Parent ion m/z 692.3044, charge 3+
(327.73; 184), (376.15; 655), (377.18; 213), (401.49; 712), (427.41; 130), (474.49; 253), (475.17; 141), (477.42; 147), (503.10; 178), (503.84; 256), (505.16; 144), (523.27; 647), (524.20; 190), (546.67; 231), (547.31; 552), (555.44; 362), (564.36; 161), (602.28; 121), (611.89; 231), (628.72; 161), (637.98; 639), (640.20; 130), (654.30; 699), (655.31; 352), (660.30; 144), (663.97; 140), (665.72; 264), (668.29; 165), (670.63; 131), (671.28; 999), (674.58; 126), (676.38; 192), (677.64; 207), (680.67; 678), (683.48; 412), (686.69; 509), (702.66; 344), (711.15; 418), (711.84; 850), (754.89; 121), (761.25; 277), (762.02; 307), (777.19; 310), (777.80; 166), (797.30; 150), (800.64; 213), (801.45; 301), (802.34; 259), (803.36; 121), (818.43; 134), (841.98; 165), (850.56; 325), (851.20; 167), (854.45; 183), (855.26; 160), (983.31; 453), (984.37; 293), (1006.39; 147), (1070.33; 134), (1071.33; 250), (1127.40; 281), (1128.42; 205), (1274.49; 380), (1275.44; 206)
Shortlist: {"[TMT6plex]-C[Carbamidomethyl]DEGYESGFM[Oxidation]MM[Oxidation]K[TMT6plex]": "strong"}
Modified residues: a TMT 6/10/11-plex tag on the N-terminus, carbamidomethylation on C1, oxidation on M10, oxidation on M12 and a TMT 6/10/11-plex tag on K13 | Molecular formula: C81[13C]8H137N17[15N]2O29S4 | Precursor error: -0.4 ppm | Backbone bonds with an ion: 9 of 12 | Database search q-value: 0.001 | Protein: Fibrillin-1 (FBN1, P35555) | Protein's organism: Homo sapiens | Residues whose order the peaks leave open: C1-D2, E3-Y5
Labelled peaks: 654.30 = y3 | 376.15 = y1 | 523.27 = y2 | 637.98 = b9++ | 983.31 = b6 | 711.15 = b10++ | 1274.49 = b9 | 555.44 = b8-H2O++ | 655.31 = y3 M+1 | 850.56 = b12++ | 777.19 = b11++ | 801.45 = y4 | 984.37 = b6 M+1 | 1127.40 = b8 | 546.67 = y7++ | 377.18 = y1 M+1 | 1275.44 = b9 M+1 | 1128.42 = b8 M+1 | 524.20 = y2 M+1 | 327.73 = y3++ | 854.45 = b5 | 503.10 = y6++ | 564.36 = b8++ | 628.72 = b9-H2O++ | 505.16 = b2 | 1070.33 = b7

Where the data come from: Sample: Homo sapiens. The digestion used trypsin. Note that the data were acquired on Orbitrap Fusion with CID fragmentation. Expect fragment mass errors of up to 0.5 m/z.